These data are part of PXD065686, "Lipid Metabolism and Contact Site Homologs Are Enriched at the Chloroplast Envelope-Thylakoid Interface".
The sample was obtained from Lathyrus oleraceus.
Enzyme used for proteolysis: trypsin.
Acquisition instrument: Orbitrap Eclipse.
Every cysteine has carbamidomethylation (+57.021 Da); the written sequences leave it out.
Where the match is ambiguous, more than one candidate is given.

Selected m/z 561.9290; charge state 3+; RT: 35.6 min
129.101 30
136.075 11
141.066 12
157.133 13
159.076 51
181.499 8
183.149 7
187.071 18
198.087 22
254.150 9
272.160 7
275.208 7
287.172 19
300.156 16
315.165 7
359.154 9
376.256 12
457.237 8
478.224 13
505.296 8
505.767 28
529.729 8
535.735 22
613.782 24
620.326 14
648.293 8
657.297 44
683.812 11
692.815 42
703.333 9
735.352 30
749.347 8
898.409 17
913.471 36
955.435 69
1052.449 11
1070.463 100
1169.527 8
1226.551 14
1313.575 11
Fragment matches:
275.208  y2
376.256  y3
505.296  y4
620.326  y5
735.352  y6
898.409  y7
955.435  y8
478.224  y8(2+)
1070.463  y9
535.735  y9(2+)
1169.527  y10
1226.551  y11
613.782  y11(2+)
1313.575  y12
657.297  y12(2+)
692.815  y13(2+)
187.071  b2
300.156  b3
129.101  y1-H2O
1052.449  y9-H2O
648.293  y12-H2O(2+)
683.812  y13-H2O(2+)
159.076  a2
272.160  a3
315.165  int(ASGV)
359.154  int(SGVD)
136.075  immonium Y
ID: DAIASGVDGYDDETKK [confident, 99%]
Mods: none
Matched intensity: 77%
Backbone bonds with an ion: 13 of 15
Observed mass: 1682.765 Da
Order taken from the database: D1-A2